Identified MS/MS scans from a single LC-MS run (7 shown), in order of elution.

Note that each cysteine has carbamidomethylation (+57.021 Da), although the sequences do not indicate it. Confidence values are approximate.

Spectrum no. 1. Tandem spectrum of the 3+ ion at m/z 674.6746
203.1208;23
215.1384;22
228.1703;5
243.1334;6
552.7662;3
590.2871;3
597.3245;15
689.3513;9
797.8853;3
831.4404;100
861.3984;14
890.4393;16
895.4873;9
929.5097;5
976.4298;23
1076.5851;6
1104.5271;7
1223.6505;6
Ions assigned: 215.1384 a(2), 243.1334 b(2), 552.7662 y(9)++, 590.2871 y(4), 689.3513 y(5), 797.8853 y(13)++, 861.3984 y(7), 890.4393 y(15)++, 976.4298 y(8), 1104.5271 y(9)
Proposed peptide: LEGKDYIVKDGDVMHFR - 0.90
Backbone bonds with an ion: 7 of 16; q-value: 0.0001; Order not shown by the fragments: L1-E2, G3-K4, D5-V8, G11-D12, M14-R17

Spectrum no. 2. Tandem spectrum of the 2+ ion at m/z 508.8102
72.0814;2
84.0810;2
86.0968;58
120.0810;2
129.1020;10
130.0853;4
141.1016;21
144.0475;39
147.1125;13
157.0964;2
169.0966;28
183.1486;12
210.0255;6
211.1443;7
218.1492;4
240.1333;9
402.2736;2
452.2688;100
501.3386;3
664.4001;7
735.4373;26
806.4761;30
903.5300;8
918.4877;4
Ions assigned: 72.0814 V immonium, 84.0810 K-NH3 immonium, 86.0968 L/I immonium, 129.1020 y(1)-H2O, 130.0853 y(1)-NH3, 141.1016 int(PA-CO), 147.1125 y(1), 169.0966 int(PA), 183.1486 a(2), 211.1443 b(2), 218.1492 y(2), 240.1333 int(PAA), 402.2736 y(4), 452.2688 y(9)++, 501.3386 y(5), 664.4001 y(6), 735.4373 y(7), 806.4761 y(8), 903.5300 y(9)
Proposed peptide: IPAAYVALAK - 0.99
Backbone bonds with an ion: 8 of 9; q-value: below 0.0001; Order not shown by the fragments: A7-L8

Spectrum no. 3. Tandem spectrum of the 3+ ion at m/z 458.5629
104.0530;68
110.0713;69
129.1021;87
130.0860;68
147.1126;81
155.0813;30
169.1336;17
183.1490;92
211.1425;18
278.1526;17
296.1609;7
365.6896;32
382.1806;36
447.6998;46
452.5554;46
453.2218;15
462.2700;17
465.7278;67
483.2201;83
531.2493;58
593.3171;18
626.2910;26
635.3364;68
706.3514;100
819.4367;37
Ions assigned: 104.0530 M immonium, 110.0713 H immonium, 129.1021 y(1)-H2O, 130.0860 y(1)-NH3, 147.1126 y(1), 278.1526 y(2), 296.1609 b(3)-NH3, 365.6896 y(6)++, 382.1806 b(7)-H2O++, 447.6998 b(8)-H2O++, 452.5554 parent-H2O+++, 462.2700 y(4), 465.7278 y(8)++, 483.2201 b(9)-H2O++, 531.2493 y(9)++, 593.3171 y(5), 626.2910 b(6)-H2O
Proposed peptide: QALMAEHMALMK - 0.99
Backbone bonds with an ion: 7 of 11; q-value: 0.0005; Order not shown by the fragments: Q1-L3, A5-E6, A9-L10

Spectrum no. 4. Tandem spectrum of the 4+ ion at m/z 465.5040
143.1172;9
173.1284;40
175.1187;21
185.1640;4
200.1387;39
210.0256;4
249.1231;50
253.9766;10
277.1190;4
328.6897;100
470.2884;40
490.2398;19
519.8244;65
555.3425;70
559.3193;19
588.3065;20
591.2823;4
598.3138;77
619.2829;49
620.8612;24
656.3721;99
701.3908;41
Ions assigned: 175.1187 y(1), 470.2884 y(8)++, 490.2398 b(4), 519.8244 y(9)++, 555.3425 y(10)++, 619.2829 b(5), 620.8612 y(11)++
Proposed peptide: REGFEMAVGRPEVIIR - 0.90
Backbone bonds with an ion: 6 of 15; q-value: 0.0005; Order not shown by the fragments: R1-F4, G9-I15

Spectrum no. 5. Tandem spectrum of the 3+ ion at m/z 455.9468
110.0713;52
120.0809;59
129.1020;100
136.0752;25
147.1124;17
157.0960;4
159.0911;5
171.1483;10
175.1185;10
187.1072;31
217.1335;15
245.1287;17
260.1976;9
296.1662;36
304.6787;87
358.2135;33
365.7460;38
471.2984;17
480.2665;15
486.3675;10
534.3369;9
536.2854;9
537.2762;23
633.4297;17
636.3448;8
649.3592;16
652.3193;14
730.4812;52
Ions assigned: 110.0713 H immonium, 120.0809 F immonium, 129.1020 y(1)-H2O, 147.1124 y(1), 260.1976 y(2), 358.2135 int(PFL), 365.7460 y(6)++, 471.2984 int(PFLL), 486.3675 y(4), 537.2762 b(5), 633.4297 y(5), 636.3448 b(6), 730.4812 y(6)
Proposed peptide: LTHQGVPFLLLK - 0.99
Backbone bonds with an ion: 6 of 11; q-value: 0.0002; Order not shown by the fragments: L1-G5

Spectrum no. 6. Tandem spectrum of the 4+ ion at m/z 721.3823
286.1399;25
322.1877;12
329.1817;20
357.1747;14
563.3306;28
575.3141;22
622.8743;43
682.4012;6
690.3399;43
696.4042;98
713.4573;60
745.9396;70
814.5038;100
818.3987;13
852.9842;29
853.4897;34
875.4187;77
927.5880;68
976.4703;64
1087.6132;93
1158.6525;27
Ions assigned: 286.1399 int(VDA), 322.1877 b(3), 563.3306 b(6), 575.3141 y(6), 622.8743 b(12)++, 690.3399 y(7), 696.4042 b(13)++, 745.9396 b(14)++, 818.3987 y(8), 852.9842 b(16)++, 853.4897 b(16)++ M+1, 875.4187 y(9), 976.4703 y(10)
Proposed peptide: ALHAAVKPIETLFVVDAMTGQDAANTAK - 0.90
Backbone bonds with an ion: 11 of 27; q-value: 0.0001; Order not shown by the fragments: A1-H3, A4-V6, K7-L12, V15-D16, A17-M18, A23-K28

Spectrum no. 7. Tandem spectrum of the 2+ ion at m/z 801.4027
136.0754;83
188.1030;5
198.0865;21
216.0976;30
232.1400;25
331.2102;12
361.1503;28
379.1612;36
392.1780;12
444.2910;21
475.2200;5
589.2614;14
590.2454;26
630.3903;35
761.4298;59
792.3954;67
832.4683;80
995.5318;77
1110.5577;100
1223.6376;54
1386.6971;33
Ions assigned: 136.0754 Y immonium, 188.1030 a(2), 198.0865 b(2)-H2O, 216.0976 b(2), 232.1400 y(2), 331.2102 y(3), 361.1503 b(3)-H2O, 379.1612 b(3), 392.1780 int(YLD), 444.2910 y(4), 475.2200 b(4)-NH3, 589.2614 b(5)-H2O, 590.2454 b(5)-NH3, 630.3903 y(6), 761.4298 y(7), 792.3954 parent-H2O++, 832.4683 y(8), 995.5318 y(9), 1110.5577 y(10), 1223.6376 y(11), 1386.6971 y(12)
Proposed peptide: QSYLDYAMSVIVGR - 0.99
Backbone bonds with an ion: 10 of 13; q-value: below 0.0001; Order not shown by the fragments: Q1-S2, S9-V10, G13-R14

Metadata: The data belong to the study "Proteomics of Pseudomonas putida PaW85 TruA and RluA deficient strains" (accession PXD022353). Taxonomy: Pseudomonas putida KT2440. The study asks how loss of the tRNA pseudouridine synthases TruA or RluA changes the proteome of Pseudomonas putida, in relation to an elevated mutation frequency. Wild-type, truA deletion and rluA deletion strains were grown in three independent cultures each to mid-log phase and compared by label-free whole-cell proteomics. The proteins were cleaved with trypsin. What were the spectra measured on? LTQ Orbitrap XL.